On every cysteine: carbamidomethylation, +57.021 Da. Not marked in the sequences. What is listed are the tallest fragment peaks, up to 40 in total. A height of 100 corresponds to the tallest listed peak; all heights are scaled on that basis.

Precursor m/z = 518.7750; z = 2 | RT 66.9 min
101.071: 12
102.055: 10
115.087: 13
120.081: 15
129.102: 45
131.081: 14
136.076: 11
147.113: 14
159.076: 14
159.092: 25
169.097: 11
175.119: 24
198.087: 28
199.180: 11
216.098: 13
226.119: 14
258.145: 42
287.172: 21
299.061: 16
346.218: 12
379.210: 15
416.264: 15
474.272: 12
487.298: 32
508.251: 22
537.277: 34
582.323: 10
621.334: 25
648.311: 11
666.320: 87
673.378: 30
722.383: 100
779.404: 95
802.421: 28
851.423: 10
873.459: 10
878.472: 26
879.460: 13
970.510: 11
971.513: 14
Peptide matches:
  ASGVTIEGFR (0.99)
Modifications: none
Theoretical neutral mass: 1035.5349 Da
Precursor mass error: +0.5 ppm
Explained intensity: 36%
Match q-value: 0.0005
Observed mass: 1035.535 Da
Annotated peaks: 102.055 is imm. E, 120.081 is imm. F, 131.081 is a2, 159.076 is b2, 175.119 is y1, 198.087 is b3-H2O, 216.098 is b3, 258.145 is internal-GVT, 379.210 is y3, 508.251 is y4, 621.334 is y5, 722.383 is y6, 878.472 is y8
Likely also present: VKEPQPAEWAQLR, charge 3, m/z 517.95; its peaks: 416.264 is y3, 487.298 is y4, 582.323 is b5, 673.378 is y5, 802.421 is y6, 873.459 is y7, 879.460 is b8, 970.510 is y8

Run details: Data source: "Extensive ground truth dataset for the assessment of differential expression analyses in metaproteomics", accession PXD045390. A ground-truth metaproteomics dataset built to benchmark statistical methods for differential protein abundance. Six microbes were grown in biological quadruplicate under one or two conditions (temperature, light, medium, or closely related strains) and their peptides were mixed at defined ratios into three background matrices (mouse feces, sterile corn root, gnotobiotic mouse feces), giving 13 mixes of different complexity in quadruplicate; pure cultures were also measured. The protease used was trypsin. Spectra were acquired by HCD fragmentation; the instrument was Orbitrap Exploris 480.